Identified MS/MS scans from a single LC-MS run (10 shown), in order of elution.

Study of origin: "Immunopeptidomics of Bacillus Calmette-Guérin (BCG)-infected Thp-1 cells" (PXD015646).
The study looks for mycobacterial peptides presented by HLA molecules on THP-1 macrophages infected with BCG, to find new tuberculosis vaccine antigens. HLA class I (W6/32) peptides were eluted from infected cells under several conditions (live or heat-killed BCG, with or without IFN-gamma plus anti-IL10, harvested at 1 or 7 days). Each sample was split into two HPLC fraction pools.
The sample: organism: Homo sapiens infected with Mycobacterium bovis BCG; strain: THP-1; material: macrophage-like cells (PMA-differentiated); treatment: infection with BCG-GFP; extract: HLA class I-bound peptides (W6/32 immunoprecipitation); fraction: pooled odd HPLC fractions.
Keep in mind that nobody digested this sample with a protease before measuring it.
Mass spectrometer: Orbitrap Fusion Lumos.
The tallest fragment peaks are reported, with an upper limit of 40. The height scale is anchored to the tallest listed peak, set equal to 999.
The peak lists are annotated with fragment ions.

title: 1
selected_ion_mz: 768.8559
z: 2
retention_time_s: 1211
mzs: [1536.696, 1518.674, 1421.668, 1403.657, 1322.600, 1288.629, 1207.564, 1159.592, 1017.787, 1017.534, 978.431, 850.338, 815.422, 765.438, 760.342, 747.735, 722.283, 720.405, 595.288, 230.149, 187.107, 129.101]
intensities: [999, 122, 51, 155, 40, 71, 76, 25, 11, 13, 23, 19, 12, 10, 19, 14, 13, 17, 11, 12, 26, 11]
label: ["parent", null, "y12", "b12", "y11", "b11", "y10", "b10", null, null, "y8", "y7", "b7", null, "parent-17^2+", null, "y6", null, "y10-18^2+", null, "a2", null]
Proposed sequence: DVDTKKQKTDEDD
Confidence in the match: 0.99

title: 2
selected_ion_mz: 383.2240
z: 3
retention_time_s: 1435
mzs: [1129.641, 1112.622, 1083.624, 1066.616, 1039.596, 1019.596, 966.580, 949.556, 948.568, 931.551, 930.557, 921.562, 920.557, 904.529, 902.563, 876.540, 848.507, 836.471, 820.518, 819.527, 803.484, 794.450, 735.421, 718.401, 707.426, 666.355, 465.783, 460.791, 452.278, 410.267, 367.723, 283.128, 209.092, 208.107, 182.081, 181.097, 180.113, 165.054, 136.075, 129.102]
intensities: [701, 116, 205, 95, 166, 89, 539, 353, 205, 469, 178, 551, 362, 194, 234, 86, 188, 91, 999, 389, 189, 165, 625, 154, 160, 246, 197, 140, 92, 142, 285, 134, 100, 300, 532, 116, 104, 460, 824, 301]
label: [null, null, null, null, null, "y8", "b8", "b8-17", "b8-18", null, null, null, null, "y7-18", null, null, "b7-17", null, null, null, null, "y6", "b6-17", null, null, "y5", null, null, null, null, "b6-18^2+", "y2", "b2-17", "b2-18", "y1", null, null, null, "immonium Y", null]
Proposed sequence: QPKKNRITY
Confidence in the match: 0.99

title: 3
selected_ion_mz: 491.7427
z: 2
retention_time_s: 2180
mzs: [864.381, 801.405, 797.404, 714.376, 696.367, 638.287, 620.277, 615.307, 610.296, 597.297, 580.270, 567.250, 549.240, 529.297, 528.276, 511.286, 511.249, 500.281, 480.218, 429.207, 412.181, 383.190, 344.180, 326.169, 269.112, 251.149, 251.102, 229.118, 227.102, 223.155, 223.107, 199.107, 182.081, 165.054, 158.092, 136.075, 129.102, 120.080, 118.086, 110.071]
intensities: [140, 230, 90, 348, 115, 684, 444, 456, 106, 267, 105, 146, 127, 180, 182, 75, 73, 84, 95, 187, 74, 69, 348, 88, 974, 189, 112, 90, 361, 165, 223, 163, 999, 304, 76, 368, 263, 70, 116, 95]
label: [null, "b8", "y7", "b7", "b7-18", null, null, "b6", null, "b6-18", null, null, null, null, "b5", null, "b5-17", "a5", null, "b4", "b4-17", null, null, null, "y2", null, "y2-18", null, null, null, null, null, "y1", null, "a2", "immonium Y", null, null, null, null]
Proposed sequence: NAKDVSVSY
Confidence in the match: 0.90

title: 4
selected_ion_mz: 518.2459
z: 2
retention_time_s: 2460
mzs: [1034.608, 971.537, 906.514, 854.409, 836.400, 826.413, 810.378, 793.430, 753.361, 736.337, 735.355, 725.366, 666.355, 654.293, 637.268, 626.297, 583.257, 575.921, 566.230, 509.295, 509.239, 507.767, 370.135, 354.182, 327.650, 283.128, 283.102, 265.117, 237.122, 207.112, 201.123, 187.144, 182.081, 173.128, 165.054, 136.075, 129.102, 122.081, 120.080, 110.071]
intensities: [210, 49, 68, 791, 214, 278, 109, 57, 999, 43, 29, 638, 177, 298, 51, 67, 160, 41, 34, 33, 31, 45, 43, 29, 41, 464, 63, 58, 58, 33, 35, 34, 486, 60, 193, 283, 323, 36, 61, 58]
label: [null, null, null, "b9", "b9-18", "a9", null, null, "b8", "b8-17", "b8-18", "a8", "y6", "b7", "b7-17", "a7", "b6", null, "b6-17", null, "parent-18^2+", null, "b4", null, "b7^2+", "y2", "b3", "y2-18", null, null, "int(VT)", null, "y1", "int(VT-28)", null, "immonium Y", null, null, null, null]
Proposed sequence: [-17.0265]-QGNSGRAVTY
Confidence in the match: 0.99

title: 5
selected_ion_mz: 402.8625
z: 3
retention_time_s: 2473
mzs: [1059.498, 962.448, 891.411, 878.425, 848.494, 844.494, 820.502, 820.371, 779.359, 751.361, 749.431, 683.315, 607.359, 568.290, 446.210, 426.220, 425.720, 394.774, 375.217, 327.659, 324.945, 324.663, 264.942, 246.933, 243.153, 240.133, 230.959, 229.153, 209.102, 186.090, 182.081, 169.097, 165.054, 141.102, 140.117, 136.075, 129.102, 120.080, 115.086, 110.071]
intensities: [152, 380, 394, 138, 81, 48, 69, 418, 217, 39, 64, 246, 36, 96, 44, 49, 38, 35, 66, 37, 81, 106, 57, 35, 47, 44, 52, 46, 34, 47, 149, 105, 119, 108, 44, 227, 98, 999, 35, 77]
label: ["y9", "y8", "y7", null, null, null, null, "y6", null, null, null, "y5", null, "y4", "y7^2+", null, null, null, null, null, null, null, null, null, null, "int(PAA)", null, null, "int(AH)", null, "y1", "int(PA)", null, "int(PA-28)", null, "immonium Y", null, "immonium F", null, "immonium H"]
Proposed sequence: FPAAHDRMVY
Confidence in the match: 0.99

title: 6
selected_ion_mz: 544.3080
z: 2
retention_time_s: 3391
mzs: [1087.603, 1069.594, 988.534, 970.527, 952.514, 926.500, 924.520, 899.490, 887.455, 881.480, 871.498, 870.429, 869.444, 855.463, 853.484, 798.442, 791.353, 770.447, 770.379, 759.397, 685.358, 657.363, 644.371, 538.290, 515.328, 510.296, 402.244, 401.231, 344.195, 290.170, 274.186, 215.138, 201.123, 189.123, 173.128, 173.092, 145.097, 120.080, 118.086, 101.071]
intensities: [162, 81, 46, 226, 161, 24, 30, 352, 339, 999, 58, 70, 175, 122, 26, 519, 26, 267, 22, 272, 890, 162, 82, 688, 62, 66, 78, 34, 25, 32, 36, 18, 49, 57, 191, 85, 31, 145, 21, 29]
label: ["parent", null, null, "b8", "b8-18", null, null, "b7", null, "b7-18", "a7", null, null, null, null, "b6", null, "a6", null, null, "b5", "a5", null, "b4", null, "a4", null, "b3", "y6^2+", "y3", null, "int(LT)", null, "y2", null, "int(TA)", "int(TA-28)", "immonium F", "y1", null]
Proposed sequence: RMLHFLTAV
Confidence in the match: 0.99
Probable co-eluting peptide: SLQDEIQRV (2+), giving 201.123 (b2); 274.186 (y2); 402.244 (y3); 515.328 (y4); 644.371 (y5); 759.397 (y6); 887.455 (y7)

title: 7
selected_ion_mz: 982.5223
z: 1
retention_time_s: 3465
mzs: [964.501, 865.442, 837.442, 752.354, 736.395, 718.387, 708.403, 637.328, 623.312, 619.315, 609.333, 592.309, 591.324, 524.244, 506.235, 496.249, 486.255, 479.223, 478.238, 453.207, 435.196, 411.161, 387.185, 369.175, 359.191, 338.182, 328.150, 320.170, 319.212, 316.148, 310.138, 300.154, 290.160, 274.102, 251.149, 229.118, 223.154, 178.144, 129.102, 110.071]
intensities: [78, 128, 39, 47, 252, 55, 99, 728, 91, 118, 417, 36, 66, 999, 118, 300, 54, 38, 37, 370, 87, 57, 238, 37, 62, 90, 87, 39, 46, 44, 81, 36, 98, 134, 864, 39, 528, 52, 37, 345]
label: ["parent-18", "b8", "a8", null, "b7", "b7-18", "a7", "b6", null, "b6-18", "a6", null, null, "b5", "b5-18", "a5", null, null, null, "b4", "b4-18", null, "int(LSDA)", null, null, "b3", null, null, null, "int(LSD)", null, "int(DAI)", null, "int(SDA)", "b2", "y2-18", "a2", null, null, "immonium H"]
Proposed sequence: HLSDAIVEV
Confidence in the match: 0.99

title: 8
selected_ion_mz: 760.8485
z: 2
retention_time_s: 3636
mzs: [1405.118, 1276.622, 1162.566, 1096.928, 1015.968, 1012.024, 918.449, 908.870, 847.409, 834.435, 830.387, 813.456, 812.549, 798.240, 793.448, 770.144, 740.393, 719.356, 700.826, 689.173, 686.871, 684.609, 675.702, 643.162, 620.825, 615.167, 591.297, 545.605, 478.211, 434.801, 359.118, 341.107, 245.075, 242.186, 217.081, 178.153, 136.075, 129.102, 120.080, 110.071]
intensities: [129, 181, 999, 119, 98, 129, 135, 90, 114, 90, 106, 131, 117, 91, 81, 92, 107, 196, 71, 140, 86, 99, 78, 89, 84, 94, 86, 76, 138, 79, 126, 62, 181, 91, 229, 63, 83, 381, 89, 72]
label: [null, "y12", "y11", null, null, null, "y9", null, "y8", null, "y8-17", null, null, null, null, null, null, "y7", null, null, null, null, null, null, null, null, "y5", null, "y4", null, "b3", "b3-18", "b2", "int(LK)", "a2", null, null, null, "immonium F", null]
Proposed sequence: DENPFAQGALKSED
Confidence in the match: 0.99

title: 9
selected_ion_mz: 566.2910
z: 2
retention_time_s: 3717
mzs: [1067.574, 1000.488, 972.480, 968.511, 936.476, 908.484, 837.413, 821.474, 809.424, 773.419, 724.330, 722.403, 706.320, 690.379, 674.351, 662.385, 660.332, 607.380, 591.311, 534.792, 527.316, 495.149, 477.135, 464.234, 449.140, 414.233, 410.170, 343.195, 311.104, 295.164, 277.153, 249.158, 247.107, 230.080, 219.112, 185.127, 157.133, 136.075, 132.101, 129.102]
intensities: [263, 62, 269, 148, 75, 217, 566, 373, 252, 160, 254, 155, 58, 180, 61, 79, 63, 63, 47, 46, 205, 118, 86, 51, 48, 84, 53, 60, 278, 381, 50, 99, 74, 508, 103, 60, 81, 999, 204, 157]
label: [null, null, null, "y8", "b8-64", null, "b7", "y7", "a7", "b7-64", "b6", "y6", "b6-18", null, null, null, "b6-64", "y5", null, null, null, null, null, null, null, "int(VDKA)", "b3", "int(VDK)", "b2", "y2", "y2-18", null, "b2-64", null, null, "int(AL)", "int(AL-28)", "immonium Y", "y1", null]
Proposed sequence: YM[+15.9949]VDKALYL
Confidence in the match: 0.99

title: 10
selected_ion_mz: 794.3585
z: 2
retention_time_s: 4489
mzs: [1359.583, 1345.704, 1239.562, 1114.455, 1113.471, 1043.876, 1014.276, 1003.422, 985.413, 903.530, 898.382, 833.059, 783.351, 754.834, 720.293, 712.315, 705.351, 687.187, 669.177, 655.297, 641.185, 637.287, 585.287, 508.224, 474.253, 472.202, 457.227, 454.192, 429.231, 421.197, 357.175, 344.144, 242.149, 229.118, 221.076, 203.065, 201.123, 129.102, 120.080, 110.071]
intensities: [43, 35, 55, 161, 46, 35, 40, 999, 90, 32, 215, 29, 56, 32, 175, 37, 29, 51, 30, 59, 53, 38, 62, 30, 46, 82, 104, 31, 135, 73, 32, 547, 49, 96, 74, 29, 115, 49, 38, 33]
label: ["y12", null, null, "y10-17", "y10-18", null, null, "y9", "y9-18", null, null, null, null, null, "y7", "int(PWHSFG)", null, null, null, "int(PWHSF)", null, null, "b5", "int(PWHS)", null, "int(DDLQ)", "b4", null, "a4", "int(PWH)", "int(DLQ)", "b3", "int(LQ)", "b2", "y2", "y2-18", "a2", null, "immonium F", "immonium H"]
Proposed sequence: LDDLQPWHSFGADS
Confidence in the match: 0.99